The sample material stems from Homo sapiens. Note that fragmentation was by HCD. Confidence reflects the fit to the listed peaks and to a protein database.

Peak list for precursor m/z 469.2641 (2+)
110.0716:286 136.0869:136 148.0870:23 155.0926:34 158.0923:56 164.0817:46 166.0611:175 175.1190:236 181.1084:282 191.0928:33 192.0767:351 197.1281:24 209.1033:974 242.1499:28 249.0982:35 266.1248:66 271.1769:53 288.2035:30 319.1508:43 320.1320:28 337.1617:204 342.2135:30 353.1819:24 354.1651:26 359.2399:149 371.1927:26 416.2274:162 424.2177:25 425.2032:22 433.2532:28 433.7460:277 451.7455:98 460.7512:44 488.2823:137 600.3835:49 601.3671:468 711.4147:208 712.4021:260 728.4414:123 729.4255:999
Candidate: AHQLQ(+0.98)ALR (very high)
Modified residues: deamidation on Q5
Molecular formula: C40H68N14O12
Calculated mass: 936.5141 Da
Precursor error: -0.5 ppm
Matched intensity: 75%
Source protein: Chromogranin-A (CHGA, P10645)
Protein positions: 448-455
Taxon: Homo sapiens
Order not shown by the fragments: none
What each peak is: 175.1190 y1 | 288.2035 y2 | 359.2399 y3 | 488.2823 y4 | 601.3671 y5 | 729.4255 y6 | 433.7460 y7^2+ | 209.1033 b2 | 337.1617 b3 | 158.0923 y1-17 | 271.1769 y2-17 | 342.2135 y3-17 | 712.4021 y6-17 | 191.0928 b2-18 | 319.1508 b3-18 | 320.1320 b3-17 | 181.1084 a2 | 460.7512 p-17^2+ | 242.1499 int QL | 266.1248 int HQ | 371.1927 int QLQ(+0.98) | 110.0716 imm. H